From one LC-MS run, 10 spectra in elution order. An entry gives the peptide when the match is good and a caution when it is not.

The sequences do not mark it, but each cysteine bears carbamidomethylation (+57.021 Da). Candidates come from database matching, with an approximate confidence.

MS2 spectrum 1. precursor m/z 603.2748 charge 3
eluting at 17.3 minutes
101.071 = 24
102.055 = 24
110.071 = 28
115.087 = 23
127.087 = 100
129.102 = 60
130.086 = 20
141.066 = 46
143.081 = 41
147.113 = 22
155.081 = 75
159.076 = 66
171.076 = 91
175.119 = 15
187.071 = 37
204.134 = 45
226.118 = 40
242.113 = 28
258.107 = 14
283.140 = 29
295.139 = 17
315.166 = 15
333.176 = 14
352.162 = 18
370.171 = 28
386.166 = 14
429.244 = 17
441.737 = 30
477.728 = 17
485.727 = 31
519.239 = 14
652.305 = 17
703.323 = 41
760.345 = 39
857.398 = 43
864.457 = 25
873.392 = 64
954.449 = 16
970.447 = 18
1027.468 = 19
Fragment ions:
147.113 → y1+ +K
204.134 → y2+ +G
333.176 → y3+ +E
519.239 → y5+ +GE
703.323 → y7+ +PS
352.162 → y7++
760.345 → y8+ +G
873.392 → y9+ +P[Oxidation]
970.447 → y10+ +P
485.727 → y10++
1027.468 → y11+ +G
187.071 → b2+ +GE
129.102 → y1-H2O+
130.086 → y1-NH3+
315.166 → y3-H2O+
159.076 → a2+
226.118 → int AGP
242.113 → int PGS
283.140 → int GPQ
370.171 → int PGSAG
101.071 → immonium Q
102.055 → immonium E
Peptide call: GEPGSAGPQGPP[Oxidation]GPSGEEGK
Conf.: favoured, 65%
Other possibilities: n/a
Precursor neutral mass: 1806.803 Da

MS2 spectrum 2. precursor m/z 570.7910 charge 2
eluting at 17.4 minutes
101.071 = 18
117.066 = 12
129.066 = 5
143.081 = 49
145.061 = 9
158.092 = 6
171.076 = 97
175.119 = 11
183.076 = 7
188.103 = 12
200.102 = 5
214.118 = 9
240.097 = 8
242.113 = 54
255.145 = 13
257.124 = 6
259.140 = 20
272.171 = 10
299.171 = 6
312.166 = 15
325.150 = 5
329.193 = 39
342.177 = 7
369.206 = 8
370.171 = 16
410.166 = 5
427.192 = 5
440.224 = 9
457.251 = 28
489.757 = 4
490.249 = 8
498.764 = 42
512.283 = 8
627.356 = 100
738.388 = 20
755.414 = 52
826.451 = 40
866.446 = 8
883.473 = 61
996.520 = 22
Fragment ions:
175.119 → y1+ +R
272.171 → y2+ +P
329.193 → y3+ +G
457.251 → y4+ +Q
627.356 → y6+ +GL
755.414 → y7+ +Q
826.451 → y8+ +A
883.473 → y9+ +G
996.520 → y10+ +P[Oxidation]
498.764 → y10++
145.061 → b2+ +GS
158.092 → y1-NH3+
255.145 → y2-NH3+
312.166 → y3-NH3+
440.224 → y4-NH3+
738.388 → y7-NH3+
866.446 → y9-NH3+
490.249 → y10-NH3++
240.097 → b3-H2O+
117.066 → a2+
129.066 → int GA
143.081 → int P[Oxidation]G-CO
171.076 → int P[Oxidation]G
200.102 → int AQ
242.113 → int P[Oxidation]GA
257.124 → int GAQ
299.171 → int QGL
370.171 → int P[Oxidation]GAQ
427.192 → int P[Oxidation]GAQG
101.071 → immonium Q
Peptide call: GSP[Oxidation]GAQGLQGPR
Conf.: favoured, 75%
Other possibilities: n/a
Precursor neutral mass: 1139.567 Da

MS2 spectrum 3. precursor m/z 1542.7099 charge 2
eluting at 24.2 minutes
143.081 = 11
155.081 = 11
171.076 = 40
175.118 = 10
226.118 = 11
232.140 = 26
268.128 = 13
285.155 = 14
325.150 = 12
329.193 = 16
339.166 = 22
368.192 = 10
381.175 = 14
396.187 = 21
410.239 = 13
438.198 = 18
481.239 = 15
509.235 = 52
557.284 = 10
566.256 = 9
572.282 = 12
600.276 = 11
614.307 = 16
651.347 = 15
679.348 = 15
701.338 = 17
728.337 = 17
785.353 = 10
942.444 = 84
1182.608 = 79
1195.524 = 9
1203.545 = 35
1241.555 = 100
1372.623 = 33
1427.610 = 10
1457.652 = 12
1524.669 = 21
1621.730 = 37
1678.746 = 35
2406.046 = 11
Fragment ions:
175.118 → y1+ +R
329.193 → y3+ +GP
557.284 → y5+ +PM
614.307 → y6+ +G
701.338 → y7+ +S
942.444 → y10+ +P[Oxidation]GA
1241.555 → y13+ +P[Oxidation]GE
1427.610 → y15+ +GE
1524.669 → y16+ +P
1621.730 → y17+ +P
1678.746 → y18+ +G
1203.545 → y25++
1372.623 → y29++
1457.652 → y31++ +P[Oxidation]G
143.081 → int P[Oxidation]G-CO
155.081 → int GP
171.076 → int P[Oxidation]G
226.118 → int PQ
268.128 → int P[Oxidation]GP
325.150 → int GPP[Oxidation]G
339.166 → int PP[Oxidation]GA
381.175 → int P[Oxidation]GPP[Oxidation]
396.187 → int P[Oxidation]GPQ
438.198 → int P[Oxidation]GPP[Oxidation]G
509.235 → int P[Oxidation]GPP[Oxidation]GA
600.276 → int P[Oxidation]GPQGF
Peptide call: GLP[Oxidation]GPP[Oxidation]GAP[Oxidation]GPQGFQGPPGEP[Oxidation]GEP[Oxidation]GASGPMGPR
Conf.: outside chance, 35%
Other possibilities: n/a
Precursor neutral mass: 3083.405 Da

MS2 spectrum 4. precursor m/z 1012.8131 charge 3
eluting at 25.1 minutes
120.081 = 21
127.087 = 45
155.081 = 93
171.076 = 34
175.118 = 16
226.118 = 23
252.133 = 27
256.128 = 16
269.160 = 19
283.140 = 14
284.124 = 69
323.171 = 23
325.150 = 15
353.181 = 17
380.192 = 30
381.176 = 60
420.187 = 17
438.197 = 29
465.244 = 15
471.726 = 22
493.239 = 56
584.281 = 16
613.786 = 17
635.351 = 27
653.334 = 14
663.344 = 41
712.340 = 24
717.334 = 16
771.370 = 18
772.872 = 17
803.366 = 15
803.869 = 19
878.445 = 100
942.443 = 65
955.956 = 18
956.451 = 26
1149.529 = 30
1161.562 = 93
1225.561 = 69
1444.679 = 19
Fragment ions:
175.118 → y1+ +R
717.334 → y7+
942.443 → y10+ +PGA
471.726 → y10++
1225.561 → y13+ +PGE
803.366 → y17++
663.344 → b8+
653.334 → y7-CH4SO+
878.445 → y10-CH4SO+
1161.562 → y13-CH4SO+
1444.679 → y16-CH4SO+
771.370 → y17-CH4SO++
323.171 → b4-H2O+
635.351 → a8+
226.118 → int PGA
252.133 → int GPP
283.140 → int GPQ
284.124 → int PGE
380.192 → int PGPQ
381.176 → int PPGE
438.197 → int PGEPG
493.239 → int P[Oxidation]GPPGA
584.281 → int PGPQGF
120.081 → immonium F
803.869 → y17++ 13C
Peptide call: GLP[Oxidation]GPPGAPGPQGFQGPPGEPGEPGASGPM[Oxidation]GPR
Conf.: outside chance, 15%
Other possibilities: GLP[Oxidation]GPPGAPGPQGFQGPPGEPGEPGASGP[Oxidation]MGPR [outside chance, 10%]; GLP[Oxidation]GPPGAPGPQGFQGPPGEPGEPGASGPMGP[Oxidation]R [outside chance, 5%]
These differ only in where the modification sits.
Precursor neutral mass: 3035.417 Da

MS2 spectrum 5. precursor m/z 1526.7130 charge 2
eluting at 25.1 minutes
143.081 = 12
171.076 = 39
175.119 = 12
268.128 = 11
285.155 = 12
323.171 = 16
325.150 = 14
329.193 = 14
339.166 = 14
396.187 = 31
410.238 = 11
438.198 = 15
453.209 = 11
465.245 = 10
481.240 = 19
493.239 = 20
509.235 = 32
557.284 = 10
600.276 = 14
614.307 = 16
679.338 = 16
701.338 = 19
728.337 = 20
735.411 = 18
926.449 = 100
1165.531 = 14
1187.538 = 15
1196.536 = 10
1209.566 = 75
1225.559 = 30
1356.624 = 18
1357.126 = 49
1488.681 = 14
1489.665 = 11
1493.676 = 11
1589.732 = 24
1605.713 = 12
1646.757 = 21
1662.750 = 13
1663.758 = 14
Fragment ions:
175.119 → y1+ +R
329.193 → y3+ +GP
557.284 → y5+ +PM
614.307 → y6+ +G
701.338 → y7+ +S
926.449 → y10+ +PGA
1209.566 → y13+ +PGE
1589.732 → y17+
1646.757 → y18+ +G
1187.538 → y25++
1356.624 → y29++
679.338 → b8+
323.171 → b4-H2O+
143.081 → int P[Oxidation]G-CO
171.076 → int P[Oxidation]G
268.128 → int P[Oxidation]GP
325.150 → int GPP[Oxidation]G
339.166 → int PP[Oxidation]GA
396.187 → int P[Oxidation]GPQ
438.198 → int P[Oxidation]GPP[Oxidation]G
453.209 → int P[Oxidation]GPQG
509.235 → int P[Oxidation]GPP[Oxidation]GA
600.276 → int P[Oxidation]GPQGF
1357.126 → y29++ 13C
Peptide call: GLP[Oxidation]GPP[Oxidation]GAP[Oxidation]GPQGFQGPPGEPGEPGASGPMGPR
Conf.: outside chance, 25%
Other possibilities: GLP[Oxidation]GPP[Oxidation]GAPGPQGFQGPP[Oxidation]GEPGEPGASGPMGPR [outside chance, 10%]
These differ only in where the modification sits.
Precursor neutral mass: 3051.411 Da

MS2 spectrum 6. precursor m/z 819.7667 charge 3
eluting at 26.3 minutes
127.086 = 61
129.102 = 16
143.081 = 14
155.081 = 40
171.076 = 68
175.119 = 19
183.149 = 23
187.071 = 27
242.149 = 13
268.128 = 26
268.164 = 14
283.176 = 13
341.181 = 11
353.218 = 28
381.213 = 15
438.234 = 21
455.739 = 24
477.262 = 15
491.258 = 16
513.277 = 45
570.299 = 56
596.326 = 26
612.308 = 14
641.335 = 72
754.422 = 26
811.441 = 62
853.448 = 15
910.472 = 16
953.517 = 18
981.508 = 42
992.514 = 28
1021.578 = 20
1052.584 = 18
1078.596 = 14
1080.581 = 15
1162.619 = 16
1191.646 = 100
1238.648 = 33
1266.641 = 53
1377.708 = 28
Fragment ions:
175.119 → y1+ +R
570.299 → y6+
641.335 → y7+ +A
754.422 → y8+ +I
811.441 → y9+ +G
1021.578 → y11+ +PL
1078.596 → y12+ +G
1191.646 → y13+ +P[Oxidation]
596.326 → y13++
1377.708 → y15+ +GE
187.071 → b2+ +GE
513.277 → b5+ +RGL
853.448 → b9+
910.472 → b10+ +G
455.739 → b10++
981.508 → b11+ +A
491.258 → b11++
1080.581 → b12+ +V
1266.641 → b14+ +GE
953.517 → a11+
1052.584 → a12+
1238.648 → a14+
127.086 → int GP-CO
143.081 → int P[Oxidation]G-CO
155.081 → int GP
171.076 → int P[Oxidation]G
242.149 → int GIA
268.128 → int P[Oxidation]GP
268.164 → int GPL
341.181 → int GLP[Oxidation]G
381.213 → int P[Oxidation]GPL
438.234 → int P[Oxidation]GPLG
Peptide call: GERGLP[Oxidation]GVAGAVGEP[Oxidation]GPLGIAGPP[Oxidation]GAR
Conf.: uncertain, 60%
Other possibilities: n/a
Precursor neutral mass: 2456.278 Da

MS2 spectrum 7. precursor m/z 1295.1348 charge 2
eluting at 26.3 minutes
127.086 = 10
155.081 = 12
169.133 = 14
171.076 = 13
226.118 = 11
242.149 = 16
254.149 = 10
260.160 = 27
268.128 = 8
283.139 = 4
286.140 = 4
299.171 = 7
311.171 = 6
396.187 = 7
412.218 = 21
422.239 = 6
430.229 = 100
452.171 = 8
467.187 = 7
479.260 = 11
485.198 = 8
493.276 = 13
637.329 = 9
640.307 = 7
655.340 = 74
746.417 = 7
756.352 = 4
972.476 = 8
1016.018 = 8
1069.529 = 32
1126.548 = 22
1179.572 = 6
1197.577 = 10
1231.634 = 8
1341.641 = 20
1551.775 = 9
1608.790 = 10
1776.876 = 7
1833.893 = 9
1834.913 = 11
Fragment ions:
260.160 → y2+ +P[Oxidation]K
430.229 → y4+ +P[Oxidation]G
655.340 → y7+ +PGA
972.476 → y10+ +P[Oxidation]GF
1069.529 → y11+ +P
1126.548 → y12+ +G
1197.577 → y13+ +A
1341.641 → y15+ +GS
1551.775 → y17+ +PI
1608.790 → y18+ +G
1776.876 → y20+ +PA
1833.893 → y21+ +G
756.352 → b9+
242.149 → y2-H2O+
299.171 → y3-H2O+
412.218 → y4-H2O+
485.198 → b6-H2O+
127.086 → int GP-CO
155.081 → int GP
171.076 → int P[Oxidation]G
226.118 → int GPA
254.149 → int VGP
268.128 → int GPP[Oxidation]
283.139 → int GPAG
311.171 → int GPVG
396.187 → int PGAP[Oxidation]G
422.239 → int PVGPA
479.260 → int PVGPAG
493.276 → int PAGPIG
Peptide call: GSDGSVGPVGPAGPIGSAGPP[Oxidation]GFPGAP[Oxidation]GP[Oxidation]K
Conf.: uncertain, 40%
Other possibilities: n/a
Precursor neutral mass: 2588.255 Da

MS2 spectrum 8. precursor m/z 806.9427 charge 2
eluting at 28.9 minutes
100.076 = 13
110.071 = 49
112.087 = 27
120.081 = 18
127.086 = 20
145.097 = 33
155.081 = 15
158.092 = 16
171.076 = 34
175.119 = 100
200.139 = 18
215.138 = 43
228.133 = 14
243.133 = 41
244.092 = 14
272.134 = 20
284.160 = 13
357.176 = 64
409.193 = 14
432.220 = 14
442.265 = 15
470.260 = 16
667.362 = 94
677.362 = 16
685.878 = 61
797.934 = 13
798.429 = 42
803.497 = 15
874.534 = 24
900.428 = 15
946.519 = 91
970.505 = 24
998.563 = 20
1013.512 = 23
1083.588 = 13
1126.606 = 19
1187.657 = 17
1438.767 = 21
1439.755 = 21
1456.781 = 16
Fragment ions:
175.119 → y1+ +R
667.362 → y5+
685.878 → y11++
243.133 → b2+ +LE
357.176 → b3+ +N
470.260 → b4+ +L
946.519 → b8+
1187.657 → b10+ +LQ
1438.767 → b12+ +HN
158.092 → y1-NH3+
272.134 → y2-NH3+
409.193 → y3-NH3+
900.428 → y7-NH3+
1013.512 → y8-NH3+
677.362 → y11-NH3++
215.138 → a2+
442.265 → a4+
797.934 → precursor-H2O++
798.429 → precursor-NH3++
200.139 → int NL-CO
228.133 → int NL
244.092 → int EN
110.071 → immonium H
112.087 → immonium R-NH3
Peptide call: LENLLLLDLQHNR, carrying a sodium ion in place of a proton (+21.982 Da) at an undetermined site
Conf.: probable, 90%
Other possibilities: n/a
Precursor neutral mass: 1611.871 Da

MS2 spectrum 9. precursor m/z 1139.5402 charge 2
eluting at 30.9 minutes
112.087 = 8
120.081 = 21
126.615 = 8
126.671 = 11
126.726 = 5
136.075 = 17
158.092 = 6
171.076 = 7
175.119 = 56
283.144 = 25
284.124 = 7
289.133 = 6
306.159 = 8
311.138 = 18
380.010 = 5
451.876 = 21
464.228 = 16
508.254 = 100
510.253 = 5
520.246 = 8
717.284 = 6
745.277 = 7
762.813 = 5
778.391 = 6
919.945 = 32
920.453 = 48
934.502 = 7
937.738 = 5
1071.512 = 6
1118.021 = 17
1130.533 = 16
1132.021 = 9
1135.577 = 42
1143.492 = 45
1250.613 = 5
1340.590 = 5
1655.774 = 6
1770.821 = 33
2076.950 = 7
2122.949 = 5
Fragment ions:
175.119 → y1+ +R
306.159 → y2+ +M
508.254 → y4+ +TT
934.502 → y8+
1135.577 → y10+ +SN
1250.613 → y11+ +D
311.138 → b2+ +FY
745.277 → b6+
1143.492 → b10+
1770.821 → b16+
158.092 → y1-NH3+
289.133 → y2-NH3+
283.144 → a2+
717.284 → a6+
1130.533 → precursor-H2O++
284.124 → int GPE
112.087 → immonium R-NH3
120.081 → immonium F
136.075 → immonium Y
Peptide call: FYEGPELVADSNVVLDTTMR, carrying a sodium ion in place of a proton (+21.982 Da) at an undetermined site
Conf.: uncertain, 40%
Other possibilities: n/a
Precursor neutral mass: 2277.066 Da

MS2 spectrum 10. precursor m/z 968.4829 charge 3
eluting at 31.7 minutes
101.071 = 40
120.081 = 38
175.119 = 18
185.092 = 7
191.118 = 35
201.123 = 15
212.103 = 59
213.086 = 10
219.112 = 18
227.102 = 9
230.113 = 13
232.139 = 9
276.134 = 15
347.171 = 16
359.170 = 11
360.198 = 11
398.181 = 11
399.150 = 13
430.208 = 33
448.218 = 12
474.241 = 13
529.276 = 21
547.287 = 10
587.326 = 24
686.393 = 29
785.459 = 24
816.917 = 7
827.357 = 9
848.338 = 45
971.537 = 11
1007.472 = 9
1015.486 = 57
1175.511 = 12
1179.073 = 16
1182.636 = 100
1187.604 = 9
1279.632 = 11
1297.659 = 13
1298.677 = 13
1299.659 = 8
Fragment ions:
175.119 → y1+ +R
232.139 → y2+ +G
360.198 → y3+ +Q
474.241 → y4+ +N
587.326 → y5+ +L
686.393 → y6+ +V
785.459 → y7+ +V
1182.636 → y10+ +PNW
1297.659 → y11+ +D
1015.486 → y18++
1179.073 → y21++ +VLD
219.112 → b2+ +AF
347.171 → b3+ +Q
448.218 → b4+ +T
547.287 → b5+ +V
430.208 → b4-H2O+
529.276 → b5-H2O+
191.118 → a2+
185.092 → int DP-CO
201.123 → int TV
212.103 → int PN
213.086 → int DP
227.102 → int PE
230.113 → int QT
276.134 → int FQ
398.181 → int PNW
399.150 → int DPEG
101.071 → immonium Q
120.081 → immonium F
Peptide call: AFQTVVLDPEGDAQIDPNWVVLNQGR, carrying a sodium ion in place of a proton (+21.982 Da) at an undetermined site
Conf.: probable, 90%
Other possibilities: n/a
Precursor neutral mass: 2902.427 Da

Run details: organism=Homo sapiens. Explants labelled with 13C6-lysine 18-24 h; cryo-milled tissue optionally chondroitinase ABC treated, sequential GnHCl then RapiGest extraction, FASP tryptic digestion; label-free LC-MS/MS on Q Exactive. Experimental condition: material: normal palmar fascia explant tissue; clinical group: normal (carpal tunnel surgery control). Enzyme used for proteolysis: trypsin. Tandem mass spectra were obtained on Q Exactive.